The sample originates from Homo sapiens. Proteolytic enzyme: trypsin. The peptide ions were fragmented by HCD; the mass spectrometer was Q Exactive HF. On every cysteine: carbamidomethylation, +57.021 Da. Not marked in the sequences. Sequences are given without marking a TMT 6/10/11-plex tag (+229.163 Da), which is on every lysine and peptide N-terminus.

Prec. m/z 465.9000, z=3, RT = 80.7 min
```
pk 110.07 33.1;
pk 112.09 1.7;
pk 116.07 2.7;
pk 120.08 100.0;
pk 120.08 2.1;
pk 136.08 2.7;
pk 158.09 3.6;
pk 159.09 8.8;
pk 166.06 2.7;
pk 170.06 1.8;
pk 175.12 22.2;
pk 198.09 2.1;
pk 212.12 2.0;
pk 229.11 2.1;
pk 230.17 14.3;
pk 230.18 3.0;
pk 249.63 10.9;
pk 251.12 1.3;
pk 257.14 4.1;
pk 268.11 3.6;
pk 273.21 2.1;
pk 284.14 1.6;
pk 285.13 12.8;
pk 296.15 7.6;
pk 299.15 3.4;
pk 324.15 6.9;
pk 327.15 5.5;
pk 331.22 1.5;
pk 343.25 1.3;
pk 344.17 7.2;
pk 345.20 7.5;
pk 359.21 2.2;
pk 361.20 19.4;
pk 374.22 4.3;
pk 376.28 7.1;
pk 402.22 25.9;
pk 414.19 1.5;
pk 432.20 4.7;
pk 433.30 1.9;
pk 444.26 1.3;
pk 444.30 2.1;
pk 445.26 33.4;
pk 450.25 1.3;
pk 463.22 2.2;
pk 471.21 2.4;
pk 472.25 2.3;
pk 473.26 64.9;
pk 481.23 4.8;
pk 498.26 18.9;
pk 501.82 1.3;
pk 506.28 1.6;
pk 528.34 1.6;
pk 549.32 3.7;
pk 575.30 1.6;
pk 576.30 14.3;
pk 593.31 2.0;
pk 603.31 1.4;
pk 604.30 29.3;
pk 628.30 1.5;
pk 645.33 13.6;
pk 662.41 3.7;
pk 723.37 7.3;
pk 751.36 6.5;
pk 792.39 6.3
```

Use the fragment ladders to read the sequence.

Neutral mass 1394.678 Da (precursor m/z 465.9000, 3+).

y ions, from the C-terminus, starting at water plus a proton (19.018):
y1 175.12: +156.10 = R
y2 361.20: +186.08 = W
y3 498.26: +137.06 = H
y4 645.33: +147.07 = F
y5 792.39: +147.06 = F
Remaining mass between the last y ion and MH+: 603.30 = unidentified residues

Beginning at a proton (1.007), read the b ions from the N-terminus:
b1 345.20: +344.19 = D with the terminal +229.16
b2 402.22: +57.02 = G
b3 473.26: +71.04 = A
b4 604.30: +131.04 = M
b5 751.36: +147.06 = F

The matching peptide is DGAMFFHWR; 1394.676 Da is its calculated mass.

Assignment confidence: 99%
Labelled peaks: 175.12 [y(1)] | 361.20 [y(2)] | 498.26 [y(3)] | 249.63 [y(3)^2] | 645.33 [y(4)] | 792.39 [y(5)] | 345.20 [b(1)] | 402.22 [b(2)] | 473.26 [b(3)] | 604.30 [b(4)] | 751.36 [b(5)] | 158.09 [y(1)-NH3] | 344.17 [y(2)-NH3] | 481.23 [y(3)-NH3] | 628.30 [y(4)-NH3] | 374.22 [a(2)] | 445.26 [a(3)] | 576.30 [a(4)] | 723.37 [a(5)] | 257.14 [int. FH-CO] | 285.13 [int. FH] | 296.15 [int. HW-CO] | 324.15 [int. HW] | 432.20 [int. FFH] | 471.21 [int. FHW] | 110.07 [imm(H)] | 112.09 [imm(R-NH3)] | 120.08 [imm(F)] | 159.09 [imm(W)] | 230.17 [tag ion]